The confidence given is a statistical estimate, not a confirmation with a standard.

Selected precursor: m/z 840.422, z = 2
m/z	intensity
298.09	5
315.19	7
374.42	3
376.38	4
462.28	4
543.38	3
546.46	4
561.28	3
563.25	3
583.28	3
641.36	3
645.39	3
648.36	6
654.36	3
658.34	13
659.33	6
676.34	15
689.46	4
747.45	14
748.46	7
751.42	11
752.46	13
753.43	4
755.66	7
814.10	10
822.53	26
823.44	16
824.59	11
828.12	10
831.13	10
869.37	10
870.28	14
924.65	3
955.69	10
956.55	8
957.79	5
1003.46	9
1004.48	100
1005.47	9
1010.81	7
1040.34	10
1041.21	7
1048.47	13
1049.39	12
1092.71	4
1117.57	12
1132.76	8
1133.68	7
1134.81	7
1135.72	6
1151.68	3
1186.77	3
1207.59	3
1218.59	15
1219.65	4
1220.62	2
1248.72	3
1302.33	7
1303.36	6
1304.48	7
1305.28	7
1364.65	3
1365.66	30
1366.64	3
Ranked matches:
1. WQFTLPMMSTLYR(+6) - 99%
Modified residues: a heavy SILAC label on R13; Monoisotopic mass: 1678.8307 Da; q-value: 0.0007; Protein: Pre-mRNA-processing-splicing factor 8 (PRPF8, Q6P2Q9); Protein positions: 228-240; Neutral mass: 1678.829 Da
Identified fragments:
  645.39 y5+
  1004.48 y8+
  1117.57 y9+
  1218.59 y10+
  1365.66 y11+
  747.45 y12++
  315.19 b2+
  462.28 b3+
  563.25 b4+
  676.34 b5+
  298.09 b2-NH3+
  658.34 b5-H2O+
  648.36 a5+
  1005.47 y8+ 13C
  1219.65 y10+ 13C
  1366.64 y11+ 13C

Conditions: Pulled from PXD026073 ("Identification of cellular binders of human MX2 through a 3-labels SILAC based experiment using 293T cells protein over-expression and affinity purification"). The sample was sourced from Homo sapiens. The sample: strain: 293T; material: cell lysate; extract: streptavidin affinity purification. Protease: trypsin. MS instrument: LTQ Orbitrap Velos. Fragment tolerance: 0.5 m/z.